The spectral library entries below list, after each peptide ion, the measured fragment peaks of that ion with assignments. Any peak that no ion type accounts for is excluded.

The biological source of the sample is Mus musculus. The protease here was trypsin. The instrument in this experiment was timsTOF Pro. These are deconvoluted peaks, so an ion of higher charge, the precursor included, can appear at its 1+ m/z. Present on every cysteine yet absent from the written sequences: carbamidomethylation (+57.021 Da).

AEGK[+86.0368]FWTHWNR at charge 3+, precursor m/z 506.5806
201.089 2 b2
289.166 1 y2
306.652 1 y4^2
419.229 2 int GK[+86.0368]F
450.215 3 y6^2
650.312 5 y9-H2O^2
650.827 5 y9-NH3^2
888.411 1 b7-H2O
899.426 4 y6
1046.490 6 y7
1260.632 3 y8
1317.646 100 y9
1428.700 2 y10-H2O
1429.684 4 y10-NH3
1446.693 19 y10
1517.729 45 parent
Match confidence: 90%